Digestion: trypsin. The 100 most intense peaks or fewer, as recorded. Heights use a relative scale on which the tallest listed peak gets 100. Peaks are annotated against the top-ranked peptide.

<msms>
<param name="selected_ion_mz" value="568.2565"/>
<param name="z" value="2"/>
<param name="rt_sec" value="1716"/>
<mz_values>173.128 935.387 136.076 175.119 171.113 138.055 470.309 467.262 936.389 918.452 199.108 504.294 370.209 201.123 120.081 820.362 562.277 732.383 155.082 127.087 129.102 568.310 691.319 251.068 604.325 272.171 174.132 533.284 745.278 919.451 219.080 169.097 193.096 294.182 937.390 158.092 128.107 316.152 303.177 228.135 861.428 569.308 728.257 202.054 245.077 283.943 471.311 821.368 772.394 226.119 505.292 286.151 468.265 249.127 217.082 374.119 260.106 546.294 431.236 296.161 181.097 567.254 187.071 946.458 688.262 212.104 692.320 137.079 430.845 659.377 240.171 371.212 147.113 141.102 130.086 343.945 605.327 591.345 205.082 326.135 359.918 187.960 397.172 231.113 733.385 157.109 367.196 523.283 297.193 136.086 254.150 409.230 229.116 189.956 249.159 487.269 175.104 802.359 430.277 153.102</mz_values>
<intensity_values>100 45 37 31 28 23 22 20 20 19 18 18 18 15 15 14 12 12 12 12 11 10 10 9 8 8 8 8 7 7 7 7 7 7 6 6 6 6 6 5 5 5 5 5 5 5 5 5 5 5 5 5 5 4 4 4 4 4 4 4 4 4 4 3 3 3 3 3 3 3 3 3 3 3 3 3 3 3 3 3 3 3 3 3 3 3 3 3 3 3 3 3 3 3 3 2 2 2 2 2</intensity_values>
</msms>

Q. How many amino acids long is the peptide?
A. Its length is 9 residues.

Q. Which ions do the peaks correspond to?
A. 175.119 y1 +R, 303.177 y2 +Q, 431.236 y3 +Q, 562.277 y4 +M, 691.319 y5 +E, 820.362 y6 +E, 935.387 y7 +D, 201.123 b2 +SI, 316.152 b3 +D, 157.109 y1-18, 158.092 y1-17, 286.151 y2-17, 802.359 y6-18, 173.128 a2, 374.119 internal DEE, 174.132 a2 isotope, 692.320 y5 isotope, 821.368 y6 isotope, 936.389 y7 isotope, 937.390 y7 2nd isotope

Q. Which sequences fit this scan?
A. {"SIDEEMQQR": "very strong, 99%"}

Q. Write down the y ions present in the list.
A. y1, y2, y3, y4, y5, y6 and y7.

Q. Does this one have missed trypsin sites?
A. No, none.